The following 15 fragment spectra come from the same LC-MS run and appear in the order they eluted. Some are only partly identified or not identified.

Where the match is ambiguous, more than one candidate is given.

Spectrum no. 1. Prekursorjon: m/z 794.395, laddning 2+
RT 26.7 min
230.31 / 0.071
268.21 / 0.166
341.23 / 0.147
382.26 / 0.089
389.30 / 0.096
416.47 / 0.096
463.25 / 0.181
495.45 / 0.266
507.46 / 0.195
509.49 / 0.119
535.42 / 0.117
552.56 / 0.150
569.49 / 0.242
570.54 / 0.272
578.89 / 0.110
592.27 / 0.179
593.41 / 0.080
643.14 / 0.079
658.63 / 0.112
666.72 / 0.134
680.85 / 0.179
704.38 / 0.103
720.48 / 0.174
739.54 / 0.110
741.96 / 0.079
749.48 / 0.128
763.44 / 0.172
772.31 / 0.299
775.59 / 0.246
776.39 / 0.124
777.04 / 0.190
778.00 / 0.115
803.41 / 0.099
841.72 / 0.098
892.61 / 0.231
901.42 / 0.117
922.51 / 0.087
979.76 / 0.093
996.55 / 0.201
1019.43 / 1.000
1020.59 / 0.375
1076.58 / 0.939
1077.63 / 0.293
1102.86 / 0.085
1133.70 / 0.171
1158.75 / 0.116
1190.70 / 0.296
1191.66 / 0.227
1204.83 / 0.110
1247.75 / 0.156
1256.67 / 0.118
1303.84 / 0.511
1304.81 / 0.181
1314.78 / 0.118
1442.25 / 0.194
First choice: [Carbamidomethyl]-KVLGNPSNEEMNAK
Reliability: 40%
Lower-ranked matches: K[Carbamidomethyl]VLGNPSNEEMNAK, 30%; something else, 30%
Interpreted peaks under the best match:
268.21: b2-NH3
463.25: y4
552.56: b5-NH3
569.49: b5
592.27: y5
593.41: y5 iso1
643.14: y12-H2O^2
666.72: b6
704.38: y6-NH3
922.51: y8
996.55: b9
1019.43: y9
1020.59: y9 iso1
1133.70: y10
1190.70: y11
1191.66: y11 iso1
1256.67: b11
1303.84: y12
1304.81: y12 iso1

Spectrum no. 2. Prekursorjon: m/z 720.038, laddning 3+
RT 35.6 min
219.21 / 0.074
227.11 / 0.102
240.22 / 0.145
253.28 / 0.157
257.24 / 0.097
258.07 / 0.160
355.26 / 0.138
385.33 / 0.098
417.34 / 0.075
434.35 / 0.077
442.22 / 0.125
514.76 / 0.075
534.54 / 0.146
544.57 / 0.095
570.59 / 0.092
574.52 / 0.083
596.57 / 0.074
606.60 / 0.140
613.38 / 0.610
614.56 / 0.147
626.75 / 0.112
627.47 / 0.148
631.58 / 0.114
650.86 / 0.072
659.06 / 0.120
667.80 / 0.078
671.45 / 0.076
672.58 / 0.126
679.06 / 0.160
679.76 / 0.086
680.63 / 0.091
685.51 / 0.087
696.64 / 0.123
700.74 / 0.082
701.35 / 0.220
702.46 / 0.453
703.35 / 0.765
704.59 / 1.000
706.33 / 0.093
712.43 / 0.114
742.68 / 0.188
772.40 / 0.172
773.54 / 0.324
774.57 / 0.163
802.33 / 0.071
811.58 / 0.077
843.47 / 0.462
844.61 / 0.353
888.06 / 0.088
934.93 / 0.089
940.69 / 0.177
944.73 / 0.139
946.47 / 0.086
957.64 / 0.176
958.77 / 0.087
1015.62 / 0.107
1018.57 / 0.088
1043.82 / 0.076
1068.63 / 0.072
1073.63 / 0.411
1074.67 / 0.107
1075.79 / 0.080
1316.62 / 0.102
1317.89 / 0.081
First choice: [Carbamidomethyl]-IRDQMAATEQDKTPLQQK
Reliability: 60%
Lower-ranked matches: IRD[Carbamidomethyl]QMAATEQDKTPLQQK, 10%; something else, 30%
Interpreted peaks under the best match:
257.24: y2-H2O
385.33: y3-H2O
442.22: b3
534.54: y9-H2O^2
613.38: y5
614.56: y5 iso1
659.06: b11^2
671.45: b17^3
701.35: b5
772.40: b6
773.54: b13^2
843.47: b7
957.64: y8
958.77: y8 iso1
1068.63: y9-NH3
1073.63: b9
1074.67: b9 iso1
1316.62: b11

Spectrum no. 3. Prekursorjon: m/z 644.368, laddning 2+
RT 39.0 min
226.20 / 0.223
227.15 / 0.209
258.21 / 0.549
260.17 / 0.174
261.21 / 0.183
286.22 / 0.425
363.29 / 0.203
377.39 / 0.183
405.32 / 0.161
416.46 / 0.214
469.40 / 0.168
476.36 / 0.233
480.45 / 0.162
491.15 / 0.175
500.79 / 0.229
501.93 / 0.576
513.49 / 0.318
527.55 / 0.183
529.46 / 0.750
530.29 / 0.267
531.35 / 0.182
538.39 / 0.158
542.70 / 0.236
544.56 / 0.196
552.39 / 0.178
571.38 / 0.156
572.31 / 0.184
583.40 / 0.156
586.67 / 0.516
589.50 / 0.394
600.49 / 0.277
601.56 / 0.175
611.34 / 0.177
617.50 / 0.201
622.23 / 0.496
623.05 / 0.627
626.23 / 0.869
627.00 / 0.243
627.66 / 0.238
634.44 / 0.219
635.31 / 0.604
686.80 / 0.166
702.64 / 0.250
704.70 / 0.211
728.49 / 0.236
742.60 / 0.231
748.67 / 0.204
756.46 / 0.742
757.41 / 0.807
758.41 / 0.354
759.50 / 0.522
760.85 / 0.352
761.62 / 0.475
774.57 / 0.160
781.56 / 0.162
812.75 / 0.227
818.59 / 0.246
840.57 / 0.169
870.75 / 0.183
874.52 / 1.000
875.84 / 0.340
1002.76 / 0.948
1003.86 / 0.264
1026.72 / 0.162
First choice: [Carbamidomethyl]-VEKDGLILTSR
Reliability: 55%
Lower-ranked matches: VE[Carbamidomethyl]KDGLILTSR, 15%; something else, 30%
Interpreted peaks under the best match:
258.21: a2
286.22: b2
363.29: y3
476.36: y4
501.93: y9^2
529.46: b4
530.29: b4 iso1
589.50: y5
635.31: precursor-H2O^2
702.64: y6
742.60: y7-NH3
759.50: y7
812.75: b7
874.52: y8
1002.76: y9
1003.86: y9 iso1
1026.72: b9

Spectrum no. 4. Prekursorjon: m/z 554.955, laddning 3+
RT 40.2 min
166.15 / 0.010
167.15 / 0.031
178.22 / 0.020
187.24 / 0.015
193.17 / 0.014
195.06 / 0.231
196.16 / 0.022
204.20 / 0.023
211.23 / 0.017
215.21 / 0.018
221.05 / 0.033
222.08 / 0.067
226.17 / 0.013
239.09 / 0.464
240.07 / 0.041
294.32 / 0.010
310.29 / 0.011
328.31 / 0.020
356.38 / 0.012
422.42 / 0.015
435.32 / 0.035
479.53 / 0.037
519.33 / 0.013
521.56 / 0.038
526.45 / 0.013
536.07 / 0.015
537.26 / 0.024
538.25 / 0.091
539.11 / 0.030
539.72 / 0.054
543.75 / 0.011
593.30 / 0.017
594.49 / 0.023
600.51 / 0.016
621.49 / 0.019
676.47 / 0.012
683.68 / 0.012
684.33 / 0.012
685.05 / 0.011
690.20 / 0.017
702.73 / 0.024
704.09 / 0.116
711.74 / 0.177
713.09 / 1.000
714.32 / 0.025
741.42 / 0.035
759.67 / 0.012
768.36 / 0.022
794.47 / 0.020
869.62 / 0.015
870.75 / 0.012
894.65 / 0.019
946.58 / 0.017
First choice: THPETLDK[Carbamidomethyl]FDKFK
Reliability: 55%
Lower-ranked matches: THPETLDKFDK[Carbamidomethyl]FK, 10%; THPETLDKFD[Carbamidomethyl]KFK, 5%; something else, 30%
Interpreted peaks under the best match:
221.05: b2-H2O
239.09: b2
435.32: y6^2
521.56: y12^3
537.26: y4
538.25: a5
704.09: y11-H2O^2
713.09: y11^2

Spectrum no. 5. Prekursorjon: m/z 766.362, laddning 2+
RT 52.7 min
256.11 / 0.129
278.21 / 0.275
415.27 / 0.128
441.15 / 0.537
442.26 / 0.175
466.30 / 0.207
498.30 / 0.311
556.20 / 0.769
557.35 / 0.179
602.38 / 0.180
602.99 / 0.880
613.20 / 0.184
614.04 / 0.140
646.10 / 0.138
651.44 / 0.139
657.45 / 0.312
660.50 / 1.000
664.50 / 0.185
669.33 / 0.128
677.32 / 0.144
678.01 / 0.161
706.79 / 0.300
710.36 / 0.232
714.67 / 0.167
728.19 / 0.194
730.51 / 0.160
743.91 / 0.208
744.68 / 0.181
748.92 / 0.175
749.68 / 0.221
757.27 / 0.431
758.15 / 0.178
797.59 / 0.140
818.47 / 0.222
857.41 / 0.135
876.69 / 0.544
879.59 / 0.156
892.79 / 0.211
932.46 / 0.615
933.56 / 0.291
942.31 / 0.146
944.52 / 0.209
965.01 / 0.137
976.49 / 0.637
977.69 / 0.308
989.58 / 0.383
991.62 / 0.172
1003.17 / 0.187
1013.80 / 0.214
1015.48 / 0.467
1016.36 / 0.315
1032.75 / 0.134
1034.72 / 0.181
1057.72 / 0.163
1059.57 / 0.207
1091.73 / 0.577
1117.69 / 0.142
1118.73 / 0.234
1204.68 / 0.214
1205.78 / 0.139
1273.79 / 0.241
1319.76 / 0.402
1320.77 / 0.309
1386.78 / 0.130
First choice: LVDSK[Carbamidomethyl]NFDDYMK
Reliability: 40%
Lower-ranked matches: LVDSKNFD[Carbamidomethyl]DYMK, 30%; something else, 30%
Interpreted peaks under the best match:
278.21: y2
415.27: b4
441.15: y3
442.26: y3 iso1
556.20: y4
557.35: y4 iso1
602.99: y9^2
660.50: y10^2
757.27: precursor-H2O^2
818.47: y6
932.46: y7
933.56: y7 iso1
976.49: b8
1091.73: b9
1117.69: y8
1204.68: y9
1205.78: y9 iso1
1319.76: y10
1320.77: y10 iso1

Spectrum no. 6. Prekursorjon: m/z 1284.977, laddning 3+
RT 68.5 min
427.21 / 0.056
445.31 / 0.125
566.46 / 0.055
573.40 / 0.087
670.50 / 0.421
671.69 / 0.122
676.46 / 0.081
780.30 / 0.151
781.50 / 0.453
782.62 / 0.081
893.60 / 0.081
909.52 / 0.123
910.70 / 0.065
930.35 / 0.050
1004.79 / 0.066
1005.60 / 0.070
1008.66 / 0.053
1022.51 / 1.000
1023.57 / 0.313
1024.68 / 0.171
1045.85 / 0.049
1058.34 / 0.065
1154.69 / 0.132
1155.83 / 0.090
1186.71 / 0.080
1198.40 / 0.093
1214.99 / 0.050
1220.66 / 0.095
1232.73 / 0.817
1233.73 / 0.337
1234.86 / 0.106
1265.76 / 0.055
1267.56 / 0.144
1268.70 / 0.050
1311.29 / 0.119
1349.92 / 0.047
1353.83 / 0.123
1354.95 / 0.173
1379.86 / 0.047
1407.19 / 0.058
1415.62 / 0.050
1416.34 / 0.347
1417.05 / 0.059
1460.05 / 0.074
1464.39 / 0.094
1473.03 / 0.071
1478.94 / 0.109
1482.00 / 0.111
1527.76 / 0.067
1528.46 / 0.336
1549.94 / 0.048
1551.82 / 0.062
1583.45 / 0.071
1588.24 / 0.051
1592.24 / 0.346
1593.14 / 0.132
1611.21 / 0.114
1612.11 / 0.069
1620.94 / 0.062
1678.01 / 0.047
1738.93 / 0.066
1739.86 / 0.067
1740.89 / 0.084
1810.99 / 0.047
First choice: KGSPDQPQALPLPEQAQEQAQ[Deamidated]EQAQEQVQPKPLES
Reliability: 25%
Lower-ranked matches: KGSPDQPQALPLPEQAQEQ[Deamidated]AQEQAQEQVQPKPLES, 20%; KGSPDQPQALPLPEQ[Deamidated]AQEQAQEQAQEQVQPKPLES, 15%; KGSPDQPQALPLPEQAQ[Deamidated]EQAQEQAQEQVQPKPLES, 10%; something else, 30%
Interpreted peaks under the best match:
427.21: y4-H2O
445.31: y4
573.40: y5
670.50: y6
671.69: y6 iso1
781.50: y7-NH3
782.62: y7-NH3 iso1
893.60: b17^2
909.52: b9
910.70: b9 iso1
1005.60: b10-NH3
1008.66: y9-NH3
1022.51: b10 or b19^2
1154.69: y10
1155.83: y10 iso1
1186.71: b22^2
1198.40: y21^2
1232.73: b12
1233.73: b12 iso1
1265.76: y11-NH3
1311.29: y23^2
1353.83: y12
1416.34: y25^2
1473.03: y26^2
1478.94: b27^2
1482.00: y13
1528.46: b28^2
1583.45: b29-H2O^2
1592.24: b29^2
1620.94: y29^2
1810.99: y16

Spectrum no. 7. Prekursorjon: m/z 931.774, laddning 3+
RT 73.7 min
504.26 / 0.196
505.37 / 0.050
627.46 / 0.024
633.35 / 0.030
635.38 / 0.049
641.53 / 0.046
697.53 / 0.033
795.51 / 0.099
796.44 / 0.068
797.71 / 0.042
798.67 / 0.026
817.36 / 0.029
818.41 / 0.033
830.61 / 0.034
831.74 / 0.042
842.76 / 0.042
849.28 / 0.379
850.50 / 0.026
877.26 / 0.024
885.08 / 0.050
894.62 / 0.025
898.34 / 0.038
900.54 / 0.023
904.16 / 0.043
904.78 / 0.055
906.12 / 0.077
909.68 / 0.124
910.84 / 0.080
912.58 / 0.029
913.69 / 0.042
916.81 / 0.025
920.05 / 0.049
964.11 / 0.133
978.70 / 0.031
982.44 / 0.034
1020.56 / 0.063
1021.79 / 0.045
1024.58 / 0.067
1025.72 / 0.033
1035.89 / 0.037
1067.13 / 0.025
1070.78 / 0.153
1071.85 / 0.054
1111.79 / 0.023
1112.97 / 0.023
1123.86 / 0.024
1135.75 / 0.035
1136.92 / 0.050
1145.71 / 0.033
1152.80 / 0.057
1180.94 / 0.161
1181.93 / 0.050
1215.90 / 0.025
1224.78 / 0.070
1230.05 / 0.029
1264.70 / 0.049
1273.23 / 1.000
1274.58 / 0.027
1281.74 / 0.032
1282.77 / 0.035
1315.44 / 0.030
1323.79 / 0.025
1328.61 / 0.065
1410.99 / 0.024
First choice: M[Oxidation]TPSGYTLDQC[Carbamidomethyl]IQTGVDN[Deamidated]PGHPFIK
Reliability: 40%
Lower-ranked matches: M[Oxidation]TPSGYTLDQC[Carbamidomethyl]IQ[Deamidated]TGVDNPGHPFIK, 20%; M[Oxidation]TPSGYTLDQ[Deamidated]C[Carbamidomethyl]IQTGVDNPGHPFIK, 15%; something else, 25%
Interpreted peaks under the best match:
504.26: y4
505.37: y4 iso1
635.38: b6-H2O
641.53: y5
795.51: y7
842.76: y15^2
849.28: y23^3
964.11: y17^2
982.44: b9
1145.71: b21^2
1152.80: y20^2
1180.94: y21^2
1224.78: y22^2
1273.23: y23^2
1282.77: y12
1323.79: y24^2
1410.99: y13

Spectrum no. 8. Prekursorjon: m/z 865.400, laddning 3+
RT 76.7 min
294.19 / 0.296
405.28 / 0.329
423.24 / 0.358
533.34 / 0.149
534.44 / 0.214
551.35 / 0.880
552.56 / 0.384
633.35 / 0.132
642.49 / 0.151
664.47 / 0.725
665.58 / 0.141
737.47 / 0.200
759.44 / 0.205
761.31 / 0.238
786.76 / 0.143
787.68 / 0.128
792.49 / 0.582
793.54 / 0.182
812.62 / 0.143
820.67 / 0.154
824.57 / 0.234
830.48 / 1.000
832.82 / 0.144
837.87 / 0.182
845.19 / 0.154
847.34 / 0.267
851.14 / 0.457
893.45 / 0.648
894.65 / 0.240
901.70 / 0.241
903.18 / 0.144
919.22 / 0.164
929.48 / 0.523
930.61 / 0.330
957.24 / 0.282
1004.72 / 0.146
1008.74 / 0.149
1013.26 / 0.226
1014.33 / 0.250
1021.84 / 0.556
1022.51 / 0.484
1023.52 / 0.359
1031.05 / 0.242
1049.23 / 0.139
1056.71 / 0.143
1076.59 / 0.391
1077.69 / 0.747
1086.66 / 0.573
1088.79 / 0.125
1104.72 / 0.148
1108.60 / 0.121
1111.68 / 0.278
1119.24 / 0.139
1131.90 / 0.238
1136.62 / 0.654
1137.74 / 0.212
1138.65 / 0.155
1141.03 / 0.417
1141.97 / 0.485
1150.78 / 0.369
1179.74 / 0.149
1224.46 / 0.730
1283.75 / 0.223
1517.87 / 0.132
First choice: RAGAEGSSN[Deamidated]VFSM[Oxidation]FDQTQIQEFK
Reliability: 60%
Lower-ranked matches: something else, 40%
Interpreted peaks:
294.19: y2
405.28: y3-H2O
423.24: y3
533.34: y4-H2O
551.35: y4
642.49: y10^2
664.47: y5
665.58: y5 iso1
759.44: y12^2
792.49: y6
793.54: y6 iso1
832.82: y13^2
893.45: y7
1022.51: b19^2
1077.69: b11 or b20-H2O^2
1086.66: b20^2
1136.62: y9
1137.74: y9 iso1
1224.46: b22^2
1283.75: y10
1517.87: y12

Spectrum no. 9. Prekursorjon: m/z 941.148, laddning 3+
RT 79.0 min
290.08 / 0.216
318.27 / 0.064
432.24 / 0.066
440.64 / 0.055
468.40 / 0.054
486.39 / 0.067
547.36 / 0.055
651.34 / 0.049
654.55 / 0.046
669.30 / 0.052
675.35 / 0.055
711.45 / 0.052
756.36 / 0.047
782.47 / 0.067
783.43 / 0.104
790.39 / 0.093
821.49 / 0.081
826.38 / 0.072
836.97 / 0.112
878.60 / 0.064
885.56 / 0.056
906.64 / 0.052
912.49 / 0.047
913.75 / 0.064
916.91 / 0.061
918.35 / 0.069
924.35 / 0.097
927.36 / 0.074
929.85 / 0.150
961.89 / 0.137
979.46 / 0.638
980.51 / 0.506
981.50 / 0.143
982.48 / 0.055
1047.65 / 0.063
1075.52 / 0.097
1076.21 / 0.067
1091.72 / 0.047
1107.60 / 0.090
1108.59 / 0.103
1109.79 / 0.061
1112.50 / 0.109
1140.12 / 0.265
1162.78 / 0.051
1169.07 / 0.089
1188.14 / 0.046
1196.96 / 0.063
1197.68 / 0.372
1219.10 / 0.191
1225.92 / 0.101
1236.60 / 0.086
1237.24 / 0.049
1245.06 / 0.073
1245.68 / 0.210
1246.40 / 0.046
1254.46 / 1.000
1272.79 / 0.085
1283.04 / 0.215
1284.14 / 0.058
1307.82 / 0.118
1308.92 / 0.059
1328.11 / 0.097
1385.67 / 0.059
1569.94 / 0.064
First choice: QKEVNENFAIDLIAQQ[Deamidated]PVNEVEHR
Reliability: 45%
Lower-ranked matches: QKEVNENFAIDLIAQ[Deamidated]QPVNEVEHR, 25%; QKEVNENFAIDLIAQQPVN[Deamidated]EVEHR, 20%; QKEVNEN[Deamidated]FAIDLIAQQPVNEVEHR, 5%
Interpreted peaks under the best match:
651.34: y5-H2O
654.55: y11^2
669.30: y5
783.43: y6
979.46: y8
980.51: y8 iso1
1047.65: y18^2
1108.59: y9
1112.50: y19^2
1169.07: y20^2
1219.10: y21^2
1236.60: y10
1283.04: y22^2
1307.82: y11
1308.92: y11 iso1

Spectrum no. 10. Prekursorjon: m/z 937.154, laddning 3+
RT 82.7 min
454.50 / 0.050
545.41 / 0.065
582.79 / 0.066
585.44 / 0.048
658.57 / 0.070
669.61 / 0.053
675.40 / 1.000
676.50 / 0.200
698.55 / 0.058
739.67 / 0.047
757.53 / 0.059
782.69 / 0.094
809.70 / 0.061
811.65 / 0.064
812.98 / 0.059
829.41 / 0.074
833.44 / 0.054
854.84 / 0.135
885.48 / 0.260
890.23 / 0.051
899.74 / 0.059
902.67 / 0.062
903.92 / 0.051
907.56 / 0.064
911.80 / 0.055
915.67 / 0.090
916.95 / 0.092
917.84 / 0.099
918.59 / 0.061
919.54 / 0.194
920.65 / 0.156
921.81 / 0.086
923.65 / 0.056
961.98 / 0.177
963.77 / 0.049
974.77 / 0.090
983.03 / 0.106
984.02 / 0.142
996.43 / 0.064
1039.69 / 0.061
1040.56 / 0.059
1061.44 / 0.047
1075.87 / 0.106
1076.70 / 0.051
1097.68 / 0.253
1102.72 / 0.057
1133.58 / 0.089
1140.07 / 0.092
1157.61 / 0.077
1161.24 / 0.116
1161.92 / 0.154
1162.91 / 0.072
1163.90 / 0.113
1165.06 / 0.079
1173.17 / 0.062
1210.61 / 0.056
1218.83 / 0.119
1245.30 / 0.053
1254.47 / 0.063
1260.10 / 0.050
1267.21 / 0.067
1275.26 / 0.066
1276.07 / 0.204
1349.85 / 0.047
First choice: IFNNGADLSGITEENAPLK[Carbamyl]LSQAVHK
Reliability: 30%
Lower-ranked matches: something else, 70%
Interpreted peaks:
739.67: y13^2
782.69: y7
854.84: y15^2
983.03: y18^2
1039.69: y19^2
1102.72: b11
1161.24: y22^2
1163.90: y10
1165.06: y10 iso1
1275.26: y24^2

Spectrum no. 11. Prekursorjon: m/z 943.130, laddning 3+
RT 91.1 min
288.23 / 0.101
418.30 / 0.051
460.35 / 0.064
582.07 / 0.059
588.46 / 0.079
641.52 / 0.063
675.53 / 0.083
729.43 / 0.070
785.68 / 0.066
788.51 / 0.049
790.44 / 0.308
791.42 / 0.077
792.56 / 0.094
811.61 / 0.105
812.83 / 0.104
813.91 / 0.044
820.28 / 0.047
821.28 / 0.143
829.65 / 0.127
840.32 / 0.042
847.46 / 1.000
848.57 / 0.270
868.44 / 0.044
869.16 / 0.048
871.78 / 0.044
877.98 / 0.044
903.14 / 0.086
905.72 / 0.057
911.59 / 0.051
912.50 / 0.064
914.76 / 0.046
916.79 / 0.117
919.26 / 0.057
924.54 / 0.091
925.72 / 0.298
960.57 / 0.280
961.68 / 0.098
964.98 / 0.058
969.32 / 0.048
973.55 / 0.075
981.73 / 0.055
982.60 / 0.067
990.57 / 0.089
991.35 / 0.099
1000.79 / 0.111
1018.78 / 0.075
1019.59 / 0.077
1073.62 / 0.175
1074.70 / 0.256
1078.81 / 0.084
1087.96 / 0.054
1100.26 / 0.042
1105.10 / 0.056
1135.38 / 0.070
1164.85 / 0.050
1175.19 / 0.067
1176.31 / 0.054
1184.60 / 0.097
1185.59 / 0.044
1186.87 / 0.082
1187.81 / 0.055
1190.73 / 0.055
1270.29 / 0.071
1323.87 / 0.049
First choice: NTDYFSQLKDN[Deamidated]SNIILLGDSQGDLR
Reliability: 25%
Lower-ranked matches: N[Deamidated]TDYFSQLKDNSNIILLGDSQGDLR, 25%; NTDYFSQLKDNSN[Deamidated]IILLGDSQGDLR, 20%; NTDYFSQ[Deamidated]LKDNSNIILLGDSQGDLR, 10%; something else, 20%
Interpreted peaks under the best match:
288.23: y2
460.35: y4
588.46: y5
675.53: y6
790.44: y7
791.42: y7 iso1
821.28: b14^2
847.46: y8
848.57: y8 iso1
877.98: b15^2
925.72: b16-H2O^2
960.57: y9
961.68: y9 iso1
991.35: b17^2
1019.59: b18^2
1073.62: y10
1184.60: b21^2 or a10
1186.87: y11
1187.81: y11 iso1

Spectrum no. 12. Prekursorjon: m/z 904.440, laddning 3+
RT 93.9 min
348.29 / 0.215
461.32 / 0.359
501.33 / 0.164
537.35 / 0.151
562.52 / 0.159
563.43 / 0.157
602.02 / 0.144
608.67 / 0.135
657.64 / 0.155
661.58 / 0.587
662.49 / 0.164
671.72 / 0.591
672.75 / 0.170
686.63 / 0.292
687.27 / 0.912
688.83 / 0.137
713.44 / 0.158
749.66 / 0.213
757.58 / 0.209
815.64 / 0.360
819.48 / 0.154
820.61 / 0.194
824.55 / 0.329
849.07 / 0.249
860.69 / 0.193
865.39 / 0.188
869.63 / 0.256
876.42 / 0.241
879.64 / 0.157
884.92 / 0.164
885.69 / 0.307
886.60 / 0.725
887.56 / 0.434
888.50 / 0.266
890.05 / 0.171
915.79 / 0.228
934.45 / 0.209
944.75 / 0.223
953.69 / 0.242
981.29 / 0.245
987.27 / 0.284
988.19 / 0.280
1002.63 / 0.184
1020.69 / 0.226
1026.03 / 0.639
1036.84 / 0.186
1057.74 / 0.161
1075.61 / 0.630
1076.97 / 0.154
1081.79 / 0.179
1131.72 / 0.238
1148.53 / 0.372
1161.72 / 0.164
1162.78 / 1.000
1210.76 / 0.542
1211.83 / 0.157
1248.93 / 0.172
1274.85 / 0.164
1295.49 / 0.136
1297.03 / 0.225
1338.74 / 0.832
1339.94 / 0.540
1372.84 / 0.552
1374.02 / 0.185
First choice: YVWLVYEQEQPLSC[Carbamidomethyl]DEPILSNK selected as M+1
Reliability: 55%
Lower-ranked matches: YVWLVYEQEQ[Deamidated]PLSC[Carbamidomethyl]DEPILSNK, 20%; YVWLVYEQ[Deamidated]EQPLSC[Carbamidomethyl]DEPILSNK, 10%; something else, 15%
Interpreted peaks under the best match:
348.29: y3
461.32: y4
562.52: b4
661.58: b5
662.49: b5 iso1
671.72: y6
672.75: y6 iso1
687.27: y12^2
815.64: y14^2
824.55: b6
879.64: y15^2
915.79: y8
953.69: b7
1020.69: b16^2
1057.74: y9-H2O
1075.61: y9
1081.79: b8
1131.72: y19^2
1162.78: y10
1210.76: b9
1211.83: b9 iso1
1338.74: b10
1339.94: b10 iso1
1372.84: y12
1374.02: y12 iso1

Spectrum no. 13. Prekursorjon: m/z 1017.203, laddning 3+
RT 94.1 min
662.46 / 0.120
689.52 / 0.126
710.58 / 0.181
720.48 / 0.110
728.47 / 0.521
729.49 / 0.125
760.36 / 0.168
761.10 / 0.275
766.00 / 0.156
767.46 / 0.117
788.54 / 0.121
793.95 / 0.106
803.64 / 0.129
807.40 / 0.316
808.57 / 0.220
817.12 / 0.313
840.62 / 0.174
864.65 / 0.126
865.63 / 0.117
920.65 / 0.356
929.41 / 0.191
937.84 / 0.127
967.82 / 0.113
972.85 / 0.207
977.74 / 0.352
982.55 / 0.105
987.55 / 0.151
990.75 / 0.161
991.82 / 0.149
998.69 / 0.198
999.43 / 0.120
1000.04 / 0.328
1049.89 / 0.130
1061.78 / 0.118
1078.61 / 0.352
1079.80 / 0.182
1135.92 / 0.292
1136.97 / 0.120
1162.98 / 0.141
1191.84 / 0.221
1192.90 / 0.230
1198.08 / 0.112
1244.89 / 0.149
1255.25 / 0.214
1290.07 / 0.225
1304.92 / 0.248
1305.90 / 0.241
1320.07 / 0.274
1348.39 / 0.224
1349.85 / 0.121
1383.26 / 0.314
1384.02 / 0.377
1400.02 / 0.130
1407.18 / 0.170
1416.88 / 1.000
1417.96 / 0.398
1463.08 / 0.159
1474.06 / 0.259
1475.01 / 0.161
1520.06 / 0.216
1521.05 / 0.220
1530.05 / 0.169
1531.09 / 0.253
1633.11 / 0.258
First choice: K[Carboxymethyl]VADALANAAGHLDDLPGALSALSDLHAHK
Reliability: 30%
Lower-ranked matches: something else, 70%
Interpreted peaks:
710.58: b7-NH3
720.48: y6
761.10: b15^2
807.40: y7
920.65: y8
977.74: b20-H2O^2
1078.61: y10
1079.80: y10 iso1
1191.84: y11
1198.08: y24^2
1244.89: y12-H2O
1290.07: y26^2
1348.39: b27^2
1384.02: b28^2
1416.88: y14
1417.96: y14 iso1
1521.05: b15
1530.05: y15

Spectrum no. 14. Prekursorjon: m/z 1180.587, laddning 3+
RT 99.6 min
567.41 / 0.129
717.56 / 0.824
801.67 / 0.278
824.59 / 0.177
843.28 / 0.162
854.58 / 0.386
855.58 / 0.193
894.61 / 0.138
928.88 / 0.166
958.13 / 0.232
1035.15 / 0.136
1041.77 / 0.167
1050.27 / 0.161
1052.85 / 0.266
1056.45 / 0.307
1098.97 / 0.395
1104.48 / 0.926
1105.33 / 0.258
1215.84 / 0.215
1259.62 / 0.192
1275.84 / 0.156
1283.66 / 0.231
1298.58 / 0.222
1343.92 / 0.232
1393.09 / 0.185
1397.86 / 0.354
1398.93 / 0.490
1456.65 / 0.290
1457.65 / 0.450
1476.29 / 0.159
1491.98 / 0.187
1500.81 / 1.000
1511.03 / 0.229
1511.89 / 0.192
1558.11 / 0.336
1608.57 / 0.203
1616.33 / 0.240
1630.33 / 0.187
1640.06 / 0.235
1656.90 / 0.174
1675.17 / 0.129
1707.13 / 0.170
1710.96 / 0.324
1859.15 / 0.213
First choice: DIPVDSPELKEVLGHSIAQLN[Deamidated]AENDHPFYYK
Reliability: 50%
Lower-ranked matches: DIPVDSPELKEVLGHSIAQ[Deamidated]LNAENDHPFYYK, 15%; DIPVDSPELKEVLGHSIAQLNAEN[Deamidated]DHPFYYK, 10%; something else, 25%
Interpreted peaks under the best match:
717.56: y5
854.58: y6
855.58: y6 iso1
1283.66: y10
1343.92: b25^2
1398.93: y11
1457.65: y25^2
1491.98: y26-H2O^2
1500.81: y26^2
1558.11: y27^2
1640.06: y13
1710.96: y14

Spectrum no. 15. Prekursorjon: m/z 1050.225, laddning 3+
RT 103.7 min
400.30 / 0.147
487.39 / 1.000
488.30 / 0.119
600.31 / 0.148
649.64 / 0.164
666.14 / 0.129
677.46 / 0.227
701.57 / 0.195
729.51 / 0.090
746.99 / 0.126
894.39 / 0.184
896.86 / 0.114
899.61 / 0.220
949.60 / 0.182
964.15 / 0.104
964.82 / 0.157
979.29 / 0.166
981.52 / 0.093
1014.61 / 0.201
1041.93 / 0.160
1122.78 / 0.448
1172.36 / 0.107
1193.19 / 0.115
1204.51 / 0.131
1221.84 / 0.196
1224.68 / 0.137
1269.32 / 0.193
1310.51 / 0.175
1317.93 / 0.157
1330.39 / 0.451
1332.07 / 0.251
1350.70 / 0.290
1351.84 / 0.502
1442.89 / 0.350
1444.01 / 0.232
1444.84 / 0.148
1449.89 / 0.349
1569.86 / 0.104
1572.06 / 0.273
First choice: RIPYFPANQEILQKVEVEYETLPGWK selected as M+1
Reliability: 60%
Lower-ranked matches: RIPYFPAN[Deamidated]QEILQKVEVEYETLPGWK, 15%; RIPYFPANQ[Deamidated]EILQKVEVEYETLPGWK, 10%; something else, 15%
Interpreted peaks under the best match:
487.39: y4
488.30: y4 iso1
677.46: b5
701.57: y6
899.61: b15^2
964.15: b16^2
1122.78: y9
1221.84: y10
1350.70: y11
1442.89: b12
1444.01: b12 iso1
1449.89: y12

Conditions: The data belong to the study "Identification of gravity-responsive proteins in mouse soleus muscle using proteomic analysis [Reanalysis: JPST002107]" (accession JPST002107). The analysed material came from Mus musculus. Enzyme: trypsin. Setup: LTQ Orbitrap Elite, CID. The fragment scans are low resolution (about ±0.5 m/z).